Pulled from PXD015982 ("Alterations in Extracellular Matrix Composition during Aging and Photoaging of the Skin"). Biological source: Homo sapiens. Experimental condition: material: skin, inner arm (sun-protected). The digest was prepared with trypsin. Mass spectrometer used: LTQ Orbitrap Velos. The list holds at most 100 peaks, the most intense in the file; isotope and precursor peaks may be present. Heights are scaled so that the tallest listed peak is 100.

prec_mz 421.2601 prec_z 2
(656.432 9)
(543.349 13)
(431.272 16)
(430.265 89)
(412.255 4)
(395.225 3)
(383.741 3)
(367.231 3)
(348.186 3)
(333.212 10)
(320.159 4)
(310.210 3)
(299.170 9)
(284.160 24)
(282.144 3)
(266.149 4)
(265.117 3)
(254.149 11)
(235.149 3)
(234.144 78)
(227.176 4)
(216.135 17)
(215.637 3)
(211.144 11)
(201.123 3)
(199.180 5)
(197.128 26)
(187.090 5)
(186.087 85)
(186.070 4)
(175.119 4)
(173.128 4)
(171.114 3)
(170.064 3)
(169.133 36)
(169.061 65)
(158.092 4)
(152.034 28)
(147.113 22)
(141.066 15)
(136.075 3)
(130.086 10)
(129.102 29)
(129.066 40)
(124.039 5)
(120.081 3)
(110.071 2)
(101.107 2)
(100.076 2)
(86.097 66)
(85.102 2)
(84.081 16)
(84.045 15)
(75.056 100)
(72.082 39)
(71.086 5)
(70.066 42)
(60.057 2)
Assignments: 147.11 [y1 +K], 234.14 [y2 +S], 333.21 [y3 +V], 430.27 [y4 +P], 215.64 [y4^2], 543.35 [y5 +L], 656.43 [y6 +L], 186.09 [b2 +GQ], 299.17 [b3 +L], 412.26 [b4 +L], 129.10 [y1-H2O], 130.09 [y1-NH3], 216.14 [y2-H2O], 383.74 [y7-H2O^2], 169.06 [b2-NH3], 282.14 [b3-NH3], 395.23 [b4-NH3], 158.09 [a2], 169.13 [internal PV-CO], 197.13 [internal PV], 199.18 [internal LL-CO], 211.14 [internal LP], 227.18 [internal LL], 266.15 [internal PVS-H2O], 284.16 [internal PVS], 310.21 [internal LPV], 70.07 [Imm-P], 72.08 [Imm-V], 84.05 [Imm-Q-NH3], 84.08 [Imm-K-NH3], 86.10 [Imm-L/I], 101.11 [Imm-K], 170.06 [b2-NH3 iso1], 187.09 [b2 iso1], 235.15 [y2 iso1], 431.27 [y4 iso1]
Sequence: GQLLPVSK, probability 0.99
Modifications: none; Chemical formula: C38H68N10O11; Precursor error: -1.5 ppm; Matched intensity: 76%; Bond coverage: 6 of 7; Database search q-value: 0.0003; Species: Homo sapiens; Neutral mass: 840.506 Da; Residues the ladder does not order: G1-Q2